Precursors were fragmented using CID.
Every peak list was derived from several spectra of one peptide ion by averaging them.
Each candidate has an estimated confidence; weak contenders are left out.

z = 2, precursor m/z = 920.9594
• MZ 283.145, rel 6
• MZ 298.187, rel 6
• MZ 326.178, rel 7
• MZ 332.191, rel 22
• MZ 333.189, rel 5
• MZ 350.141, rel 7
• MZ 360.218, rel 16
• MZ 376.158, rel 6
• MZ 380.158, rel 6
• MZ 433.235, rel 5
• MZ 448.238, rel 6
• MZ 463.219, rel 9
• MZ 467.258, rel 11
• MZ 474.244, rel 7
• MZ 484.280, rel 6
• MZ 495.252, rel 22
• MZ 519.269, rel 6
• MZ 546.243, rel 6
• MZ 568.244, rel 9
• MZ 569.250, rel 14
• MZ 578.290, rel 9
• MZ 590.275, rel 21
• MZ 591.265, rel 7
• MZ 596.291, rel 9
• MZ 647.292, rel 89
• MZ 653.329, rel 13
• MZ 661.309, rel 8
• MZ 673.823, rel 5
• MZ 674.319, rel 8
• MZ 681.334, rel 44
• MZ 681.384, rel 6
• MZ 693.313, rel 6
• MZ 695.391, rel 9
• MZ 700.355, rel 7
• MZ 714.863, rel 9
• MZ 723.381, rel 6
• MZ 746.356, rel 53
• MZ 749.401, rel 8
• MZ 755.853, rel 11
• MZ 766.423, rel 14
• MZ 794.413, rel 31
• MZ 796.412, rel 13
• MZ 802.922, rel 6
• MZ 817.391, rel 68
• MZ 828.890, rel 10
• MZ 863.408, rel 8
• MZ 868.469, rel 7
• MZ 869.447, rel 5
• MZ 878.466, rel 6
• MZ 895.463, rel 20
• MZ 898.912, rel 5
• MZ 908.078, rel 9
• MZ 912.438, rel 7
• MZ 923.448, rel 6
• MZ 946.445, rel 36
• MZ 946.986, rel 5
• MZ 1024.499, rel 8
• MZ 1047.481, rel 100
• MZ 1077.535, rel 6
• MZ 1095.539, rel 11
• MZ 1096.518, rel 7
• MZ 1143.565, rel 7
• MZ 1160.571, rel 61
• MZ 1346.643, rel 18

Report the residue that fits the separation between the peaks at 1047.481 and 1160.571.
A difference of 113.090 is observed; it matches leucine or isoleucine (L/I), residue mass 113.084.

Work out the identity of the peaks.
360.218 → y4
590.275 → y6
647.292 → y7
746.356 → y8
817.391 → y9
946.445 → y10
1047.481 → y11
1160.571 → y12
1346.643 → y13
673.823 → y13^2
828.890 → y15^2
332.191 → b3
495.252 → b4
681.334 → b5
794.413 → b6
895.463 → b7
1024.499 → b8
1095.539 → b9
1077.535 → b9-H2O
467.258 → a4
653.329 → a5
766.423 → a6
912.438 → p-NH3^2
350.141 → int(YW)
333.189 → b3 isotope
674.319 → y13^2 isotope

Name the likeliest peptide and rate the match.
ALFYWLTEAVGDDAAAK, probability 99%

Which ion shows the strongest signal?
m/z 1047.481 is assigned as y11, that is, the last 11 residues (TEAVGDDAAAK), charge 1+.